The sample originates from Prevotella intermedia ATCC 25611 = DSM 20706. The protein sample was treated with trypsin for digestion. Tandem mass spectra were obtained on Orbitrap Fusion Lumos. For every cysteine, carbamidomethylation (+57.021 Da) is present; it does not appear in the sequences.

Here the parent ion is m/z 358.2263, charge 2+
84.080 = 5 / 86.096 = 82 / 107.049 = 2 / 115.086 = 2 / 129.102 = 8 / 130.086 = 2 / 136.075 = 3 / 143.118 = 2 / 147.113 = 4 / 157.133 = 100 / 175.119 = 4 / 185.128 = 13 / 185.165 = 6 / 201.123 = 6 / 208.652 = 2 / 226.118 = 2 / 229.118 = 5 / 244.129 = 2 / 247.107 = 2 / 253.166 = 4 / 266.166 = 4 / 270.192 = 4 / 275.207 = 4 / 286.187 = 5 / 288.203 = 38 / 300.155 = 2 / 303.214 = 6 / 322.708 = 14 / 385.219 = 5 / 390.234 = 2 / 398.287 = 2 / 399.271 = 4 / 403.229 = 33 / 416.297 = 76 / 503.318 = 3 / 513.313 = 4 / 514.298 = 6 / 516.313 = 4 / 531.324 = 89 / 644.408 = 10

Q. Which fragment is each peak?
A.
  147.11 y1
  403.23 y4
  531.32 y5
  266.17 y5++
  644.41 y6
  322.71 y6++
  185.13 b2
  129.10 y1-H2O
  130.09 y1-NH3
  201.12 y2-NH3
  385.22 y4-H2O
  514.30 y5-NH3
  157.13 a2
  84.08 immonium K-NH3
  86.10 immonium L/I

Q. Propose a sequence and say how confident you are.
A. ALKNAAK 0.95

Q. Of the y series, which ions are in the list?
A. y1, y4, y5 and y6.

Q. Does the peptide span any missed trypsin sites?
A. No cut occurred after K3, so the count is 1.

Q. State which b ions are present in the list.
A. b2.